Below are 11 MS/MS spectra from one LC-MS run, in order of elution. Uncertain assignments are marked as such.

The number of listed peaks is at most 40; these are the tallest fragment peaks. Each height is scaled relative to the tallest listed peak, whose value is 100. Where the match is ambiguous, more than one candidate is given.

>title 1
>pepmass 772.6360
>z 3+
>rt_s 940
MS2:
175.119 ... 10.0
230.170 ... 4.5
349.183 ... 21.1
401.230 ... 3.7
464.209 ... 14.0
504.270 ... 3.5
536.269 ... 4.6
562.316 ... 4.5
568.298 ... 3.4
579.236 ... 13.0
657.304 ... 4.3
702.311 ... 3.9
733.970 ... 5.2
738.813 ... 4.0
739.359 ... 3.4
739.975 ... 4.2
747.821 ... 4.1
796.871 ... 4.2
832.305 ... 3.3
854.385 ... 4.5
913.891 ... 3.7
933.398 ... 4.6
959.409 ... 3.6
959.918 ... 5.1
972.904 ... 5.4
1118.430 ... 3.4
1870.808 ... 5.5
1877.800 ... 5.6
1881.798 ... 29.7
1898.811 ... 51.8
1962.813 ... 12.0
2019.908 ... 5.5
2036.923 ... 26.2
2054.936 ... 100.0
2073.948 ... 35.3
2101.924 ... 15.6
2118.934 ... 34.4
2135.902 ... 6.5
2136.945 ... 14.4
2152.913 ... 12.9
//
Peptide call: (tmtpro)-AGEM(ox)RHS(ph)QAS(ph)SDDDSSR [weak] or (tmtpro)-AGEM(ox)RHS(ph)QASS(ph)DDDSSR [weak]
Positional isomers that this scan does not fully resolve.
Measured neutral mass: 2314.886 Da
Identified fragments for the leading candidate: {"349.183": "y3", "464.209": "y4", "579.236": "y5", "175.119": "y1", "536.269": "b7-H3PO4 2+", "562.316": "b3", "739.975": "parent-H3PO4 3+"}

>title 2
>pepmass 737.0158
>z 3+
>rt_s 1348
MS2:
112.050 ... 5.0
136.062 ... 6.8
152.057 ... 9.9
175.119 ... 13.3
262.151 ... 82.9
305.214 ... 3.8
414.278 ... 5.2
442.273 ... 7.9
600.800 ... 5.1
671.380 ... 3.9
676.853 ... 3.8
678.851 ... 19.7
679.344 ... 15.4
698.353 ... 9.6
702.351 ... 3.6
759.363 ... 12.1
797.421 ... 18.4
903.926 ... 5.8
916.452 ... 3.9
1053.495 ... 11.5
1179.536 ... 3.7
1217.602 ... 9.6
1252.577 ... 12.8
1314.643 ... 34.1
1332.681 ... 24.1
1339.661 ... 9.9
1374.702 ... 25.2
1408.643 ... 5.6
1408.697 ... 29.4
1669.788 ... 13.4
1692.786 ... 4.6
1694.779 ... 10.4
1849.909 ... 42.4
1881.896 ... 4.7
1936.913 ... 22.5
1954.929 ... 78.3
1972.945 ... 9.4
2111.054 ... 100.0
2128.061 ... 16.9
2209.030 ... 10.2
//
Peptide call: (tmtpro)-HSAAGS(ph)PSSQRPSPTDSR [strong]
Mods: a TMTpro tag on the N-terminus and phosphorylation on S6 | Error: +0.5 ppm | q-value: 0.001 | Measured neutral mass: 2208.026 Da | Order not shown by the fragments: S2-A4, G5-S6, P7-R11, P12-D16
Identified fragments: {"262.151": "y2", "1849.909": "b16-H3PO4", "1314.643": "y12", "797.421": "b6-H3PO4", "1669.788": "y17-H3PO4", "175.119": "y1", "759.363": "y7", "2209.030": "parent", "442.273": "b1", "414.278": "a1", "671.380": "b4", "676.853": "b11-H3PO4 2+", "305.214": "intact tag"}

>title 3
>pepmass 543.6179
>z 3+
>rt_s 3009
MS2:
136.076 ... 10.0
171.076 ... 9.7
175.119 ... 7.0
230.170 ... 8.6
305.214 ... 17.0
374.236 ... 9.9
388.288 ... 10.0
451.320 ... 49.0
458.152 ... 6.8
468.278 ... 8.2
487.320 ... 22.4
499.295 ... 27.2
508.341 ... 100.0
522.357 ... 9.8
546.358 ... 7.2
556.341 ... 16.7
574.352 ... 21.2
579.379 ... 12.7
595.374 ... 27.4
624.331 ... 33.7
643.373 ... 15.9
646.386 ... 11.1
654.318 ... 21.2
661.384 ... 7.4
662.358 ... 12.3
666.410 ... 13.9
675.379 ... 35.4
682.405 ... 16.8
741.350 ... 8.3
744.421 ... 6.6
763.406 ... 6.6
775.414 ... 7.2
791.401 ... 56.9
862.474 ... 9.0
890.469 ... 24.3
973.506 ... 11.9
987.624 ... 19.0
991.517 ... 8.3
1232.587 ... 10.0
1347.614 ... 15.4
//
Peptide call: (tmtpro)-S(ph)LSSTSSSGK(tmtpro) [very strong]
Mods: a TMTpro tag on the N-terminus, phosphorylation on S1 and a TMTpro tag on K10 | Error: +0.2 ppm | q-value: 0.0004 | Measured neutral mass: 1627.832 Da | Order not shown by the fragments: S1-S6
Identified fragments: {"508.341": "y2", "451.320": "y1", "595.374": "y3", "487.320": "b2-H3PO4", "574.352": "b3-H3PO4", "654.318": "b3-H2O", "305.214": "intact tag", "682.405": "y4", "741.350": "b4-H2O", "661.384": "b4-H3PO4"}

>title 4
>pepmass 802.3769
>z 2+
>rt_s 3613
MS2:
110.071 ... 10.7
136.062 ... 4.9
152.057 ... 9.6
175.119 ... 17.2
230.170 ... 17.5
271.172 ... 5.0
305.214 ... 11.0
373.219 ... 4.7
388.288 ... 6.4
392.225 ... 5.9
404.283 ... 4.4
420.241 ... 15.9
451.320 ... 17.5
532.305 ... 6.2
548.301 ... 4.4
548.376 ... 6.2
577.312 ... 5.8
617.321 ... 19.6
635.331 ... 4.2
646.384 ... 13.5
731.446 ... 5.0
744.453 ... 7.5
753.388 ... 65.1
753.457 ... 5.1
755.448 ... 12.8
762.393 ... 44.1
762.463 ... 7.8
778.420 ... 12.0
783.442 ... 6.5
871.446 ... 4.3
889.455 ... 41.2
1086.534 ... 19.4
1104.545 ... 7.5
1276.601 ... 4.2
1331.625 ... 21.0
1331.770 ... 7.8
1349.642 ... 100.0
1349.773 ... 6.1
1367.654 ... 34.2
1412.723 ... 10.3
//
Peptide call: (tmtpro)-DQS(ph)PSQMASLR [strong]
Mods: a TMTpro tag on the N-terminus and phosphorylation on S3 | Error: -0.3 ppm | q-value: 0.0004 | Measured neutral mass: 1602.739 Da | Order not shown by the fragments: P4-Q6, M7-L10
Identified fragments: {"753.388": "parent-H3PO4 2+", "889.455": "y8", "617.321": "b3-H3PO4", "1086.534": "y10-H3PO4", "175.119": "y1", "420.241": "b1", "305.214": "intact tag", "577.312": "y5", "548.301": "b2", "871.446": "y8-H2O"}

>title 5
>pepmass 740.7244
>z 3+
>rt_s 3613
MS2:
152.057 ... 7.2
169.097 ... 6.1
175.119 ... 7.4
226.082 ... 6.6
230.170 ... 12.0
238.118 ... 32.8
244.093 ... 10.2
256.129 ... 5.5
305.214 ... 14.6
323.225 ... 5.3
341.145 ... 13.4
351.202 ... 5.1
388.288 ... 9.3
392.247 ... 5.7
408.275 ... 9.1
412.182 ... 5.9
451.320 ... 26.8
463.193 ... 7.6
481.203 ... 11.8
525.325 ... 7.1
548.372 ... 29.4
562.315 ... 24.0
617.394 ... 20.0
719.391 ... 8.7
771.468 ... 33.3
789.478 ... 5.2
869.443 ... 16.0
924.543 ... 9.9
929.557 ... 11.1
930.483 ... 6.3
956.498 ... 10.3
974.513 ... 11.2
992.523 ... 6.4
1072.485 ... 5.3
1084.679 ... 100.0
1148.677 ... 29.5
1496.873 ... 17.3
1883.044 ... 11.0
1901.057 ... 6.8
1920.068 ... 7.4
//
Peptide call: (tmtpro)-STS(ph)PVTDPSM(ox)PIRK(tmtpro) [moderate] or (tmtpro)-ST(ph)SPVTDPSM(ox)PIRK(tmtpro) [very weak]
Positional isomers that this scan does not fully resolve.
Measured neutral mass: 2219.151 Da
Identified fragments for the leading candidate: {"1084.679": "y7-CH4SO", "1148.677": "y7", "451.320": "y1", "562.315": "b3-H3PO4", "1496.873": "y11-CH4SO", "305.214": "intact tag", "974.513": "b7-H3PO4", "719.391": "parent-CH4SO 3+", "392.247": "b1", "1072.485": "b7"}

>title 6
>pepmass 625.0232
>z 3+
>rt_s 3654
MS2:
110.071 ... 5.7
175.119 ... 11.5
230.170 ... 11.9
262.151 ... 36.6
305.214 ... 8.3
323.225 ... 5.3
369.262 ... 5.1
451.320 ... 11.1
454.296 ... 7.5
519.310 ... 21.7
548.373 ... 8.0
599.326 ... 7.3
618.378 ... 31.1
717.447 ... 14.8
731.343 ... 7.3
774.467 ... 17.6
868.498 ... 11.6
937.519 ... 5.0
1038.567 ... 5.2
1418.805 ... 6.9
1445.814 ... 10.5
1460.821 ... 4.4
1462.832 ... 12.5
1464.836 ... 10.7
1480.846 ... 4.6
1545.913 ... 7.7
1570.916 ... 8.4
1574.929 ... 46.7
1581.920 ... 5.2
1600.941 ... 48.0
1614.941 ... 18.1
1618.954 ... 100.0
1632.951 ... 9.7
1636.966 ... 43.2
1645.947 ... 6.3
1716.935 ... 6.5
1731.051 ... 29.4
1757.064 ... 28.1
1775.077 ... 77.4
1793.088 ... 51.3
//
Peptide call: (tmtpro)-K(tmtpro)TS(ph)GLVSLHSR [strong] or (tmtpro)-K(tmtpro)T(ph)SGLVSLHSR [very weak]
Positional isomers that this scan does not fully resolve.
Mods: a TMTpro tag on the N-terminus, a TMTpro tag on K1 and phosphorylation on S3 | Error: -0.1 ppm | Measured neutral mass: 1872.048 Da | Order not shown by the fragments: T2-S3, G4-V6, S7-H9
Identified fragments for the leading candidate: {"262.151": "y2", "868.498": "y8", "175.119": "y1", "305.214": "intact tag", "454.296": "b3-H3PO4 2+", "599.326": "y5", "110.071": "imm(H)", "1038.567": "y10-H3PO4", "369.262": "b1 2+", "937.519": "y9-H3PO4"}

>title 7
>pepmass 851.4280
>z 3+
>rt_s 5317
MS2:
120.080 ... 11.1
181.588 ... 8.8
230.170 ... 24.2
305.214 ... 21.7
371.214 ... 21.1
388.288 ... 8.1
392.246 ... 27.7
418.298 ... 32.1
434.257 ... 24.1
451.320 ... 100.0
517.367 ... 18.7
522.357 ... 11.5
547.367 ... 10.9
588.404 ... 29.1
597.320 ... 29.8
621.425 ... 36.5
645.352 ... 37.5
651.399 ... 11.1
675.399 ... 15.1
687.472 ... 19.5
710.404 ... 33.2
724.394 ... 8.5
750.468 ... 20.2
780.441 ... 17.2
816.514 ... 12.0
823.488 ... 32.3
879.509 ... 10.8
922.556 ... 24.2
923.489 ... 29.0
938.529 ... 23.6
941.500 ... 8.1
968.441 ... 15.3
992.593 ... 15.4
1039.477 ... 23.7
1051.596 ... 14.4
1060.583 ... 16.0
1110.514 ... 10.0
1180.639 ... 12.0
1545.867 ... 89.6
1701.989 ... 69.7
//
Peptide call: (tmtpro)-SPSS(ph)PQAAFTQQGMEGIK(tmtpro) [moderate] or (tmtpro)-SPS(ph)SPQAAFTQQGMEGIK(tmtpro) [very weak]
Positional isomers that this scan does not fully resolve.
Measured neutral mass: 2551.262 Da
Identified fragments for the leading candidate: {"451.320": "y1", "645.352": "b4-H3PO4", "621.425": "y3", "392.246": "b1", "1039.477": "b7", "938.529": "y6", "305.214": "intact tag", "750.468": "y4", "968.441": "b6", "120.080": "imm(F)", "1110.514": "b8", "941.500": "b7-H3PO4"}

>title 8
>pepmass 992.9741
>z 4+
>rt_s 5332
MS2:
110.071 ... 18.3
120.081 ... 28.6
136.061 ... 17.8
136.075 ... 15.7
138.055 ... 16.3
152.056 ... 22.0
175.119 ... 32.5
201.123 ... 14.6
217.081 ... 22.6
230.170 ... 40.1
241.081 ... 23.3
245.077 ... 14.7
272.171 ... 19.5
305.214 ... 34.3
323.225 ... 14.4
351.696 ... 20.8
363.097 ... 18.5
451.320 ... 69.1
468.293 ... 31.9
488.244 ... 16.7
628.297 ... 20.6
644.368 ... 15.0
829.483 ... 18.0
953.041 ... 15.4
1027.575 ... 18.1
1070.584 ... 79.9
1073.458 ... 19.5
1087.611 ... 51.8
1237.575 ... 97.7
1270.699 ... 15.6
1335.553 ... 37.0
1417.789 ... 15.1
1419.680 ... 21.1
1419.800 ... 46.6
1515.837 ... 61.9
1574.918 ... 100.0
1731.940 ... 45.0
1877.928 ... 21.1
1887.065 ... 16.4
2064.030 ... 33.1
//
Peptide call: (tmtpro)-RGS(ph)DASDFDISEIQSVC(cam)SDVETVPQTHRPVPR [strong]
Mods: a TMTpro tag on the N-terminus, phosphorylation on S3 and carbamidomethylation on C17 | Error: -0.6 ppm | Measured neutral mass: 3967.867 Da | Order not shown by the fragments: R1-D7, F8-D9, I10-Q14, S15-V16, C17-D19, V20-E21, T22-V23, P24-R28, P29-V30
Identified fragments: {"1237.575": "b9-H3PO4", "1070.584": "y9-NH3", "1515.837": "y13", "1087.611": "y9", "1335.553": "b9", "305.214": "intact tag", "2064.030": "y18", "175.119": "y1", "468.293": "y4", "120.081": "imm(F)", "217.081": "internal-SE", "1877.928": "y16", "351.696": "b4-H3PO4 2+", "272.171": "y2", "1073.458": "b7", "363.097": "internal-C(cam)SD", "110.071": "imm(H)", "488.244": "b7-H3PO4 2+", "1270.699": "y11-NH3", "644.368": "y11 2+", "201.123": "internal-IS"}

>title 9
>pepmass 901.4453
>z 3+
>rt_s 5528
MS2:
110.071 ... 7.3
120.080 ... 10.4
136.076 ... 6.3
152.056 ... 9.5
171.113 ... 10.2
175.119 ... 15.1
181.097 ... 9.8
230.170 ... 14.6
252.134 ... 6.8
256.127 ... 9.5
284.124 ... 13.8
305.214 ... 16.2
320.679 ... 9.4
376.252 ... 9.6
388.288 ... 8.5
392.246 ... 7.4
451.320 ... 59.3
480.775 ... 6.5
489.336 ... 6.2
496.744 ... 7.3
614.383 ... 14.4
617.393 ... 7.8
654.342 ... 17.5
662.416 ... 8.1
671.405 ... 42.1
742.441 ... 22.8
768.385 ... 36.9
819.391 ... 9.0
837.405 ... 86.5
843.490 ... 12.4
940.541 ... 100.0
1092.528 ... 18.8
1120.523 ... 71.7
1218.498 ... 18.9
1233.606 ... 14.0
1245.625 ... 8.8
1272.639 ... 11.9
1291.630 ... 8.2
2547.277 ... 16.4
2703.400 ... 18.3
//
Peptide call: (tmtpro)-SFDNS(ph)PGELGSSSLPTAGYK(tmtpro) [very strong]
Mods: a TMTpro tag on the N-terminus, phosphorylation on S5 and a TMTpro tag on K20 | Error: +0.3 ppm | Measured neutral mass: 2701.314 Da | Order not shown by the fragments: F2-D3, S5-E8, L9-L14
Identified fragments: {"940.541": "y6", "837.405": "b5-H3PO4", "1120.523": "b8-H3PO4", "451.320": "y1", "671.405": "y3", "768.385": "b4", "742.441": "y4", "1218.498": "b8", "654.342": "b3", "305.214": "intact tag", "614.383": "y2", "1233.606": "b9-H3PO4", "284.124": "internal-PGE", "843.490": "y5", "120.080": "imm(F)", "171.113": "internal-LG", "392.246": "b1", "136.076": "imm(Y)"}

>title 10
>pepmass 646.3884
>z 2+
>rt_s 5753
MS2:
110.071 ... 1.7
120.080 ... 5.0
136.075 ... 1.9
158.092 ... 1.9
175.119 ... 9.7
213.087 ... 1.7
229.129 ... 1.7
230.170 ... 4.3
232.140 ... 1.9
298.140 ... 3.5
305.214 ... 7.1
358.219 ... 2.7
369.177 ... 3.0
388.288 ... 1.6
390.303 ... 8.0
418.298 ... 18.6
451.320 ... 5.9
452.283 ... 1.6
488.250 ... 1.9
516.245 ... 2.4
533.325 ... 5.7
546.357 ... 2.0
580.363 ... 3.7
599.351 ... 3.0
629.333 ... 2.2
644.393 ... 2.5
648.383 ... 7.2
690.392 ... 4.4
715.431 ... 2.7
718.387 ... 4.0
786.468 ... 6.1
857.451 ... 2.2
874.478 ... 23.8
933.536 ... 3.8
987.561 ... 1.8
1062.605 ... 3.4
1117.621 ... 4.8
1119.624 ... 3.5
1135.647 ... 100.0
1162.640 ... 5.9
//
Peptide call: (tmtpro)-LPEAAFLAR [very strong]
Mods: a TMTpro tag on the N-terminus | Error: +0.1 ppm | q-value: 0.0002 | Measured neutral mass: 1290.762 Da | Order not shown by the fragments: P2-E3, L7-A8
Identified fragments: {"874.478": "y8", "418.298": "b1", "175.119": "y1", "390.303": "a1", "648.383": "y6", "305.214": "intact tag", "786.468": "b5", "120.080": "imm(F)", "933.536": "b6", "298.140": "internal-PEA", "369.177": "internal-PEAA", "715.431": "b4", "644.393": "b3", "516.245": "internal-PEAAF", "629.333": "internal-PEAAFL", "857.451": "y8-NH3", "158.092": "y1-NH3", "229.129": "y2-NH3"}

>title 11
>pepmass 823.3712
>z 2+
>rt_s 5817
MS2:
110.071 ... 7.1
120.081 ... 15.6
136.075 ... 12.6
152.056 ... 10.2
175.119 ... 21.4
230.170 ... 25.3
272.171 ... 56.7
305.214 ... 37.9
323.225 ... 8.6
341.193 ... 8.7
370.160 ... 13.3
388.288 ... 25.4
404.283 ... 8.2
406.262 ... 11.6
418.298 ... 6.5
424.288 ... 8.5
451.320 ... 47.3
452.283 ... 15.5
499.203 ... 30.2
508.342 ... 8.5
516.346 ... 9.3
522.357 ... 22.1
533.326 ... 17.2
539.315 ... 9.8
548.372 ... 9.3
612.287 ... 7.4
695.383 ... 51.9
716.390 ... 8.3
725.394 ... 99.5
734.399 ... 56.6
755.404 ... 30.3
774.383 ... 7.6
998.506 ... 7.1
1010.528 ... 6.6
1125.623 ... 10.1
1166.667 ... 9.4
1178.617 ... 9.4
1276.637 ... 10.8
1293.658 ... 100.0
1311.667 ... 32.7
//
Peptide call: (tmtpro)-FSFS(ph)PSAVS(ph)PR [very strong]
Mods: a TMTpro tag on the N-terminus, phosphorylation on S4 and phosphorylation on S9 | Error: +0.2 ppm | Measured neutral mass: 1644.728 Da | Order not shown by the fragments: F3-S9
Identified fragments: {"272.171": "y2", "695.383": "y7-H3PO4", "305.214": "intact tag", "755.404": "b4-H3PO4", "175.119": "y1", "120.081": "imm(F)", "452.283": "b1", "539.315": "b2", "341.193": "y3-H3PO4", "424.288": "a1", "774.383": "parent-H3PO4 2+", "1010.528": "b7-H3PO4"}

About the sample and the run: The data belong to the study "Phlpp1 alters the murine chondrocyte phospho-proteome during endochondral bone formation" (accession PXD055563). organism=Mus musculus. Sample details: material: chondrocytes; extract: phosphopeptide enriched (Fe-NTA); fraction: 10. Peptides were produced with trypsin as the protease. MS instrument: Orbitrap Fusion Lumos.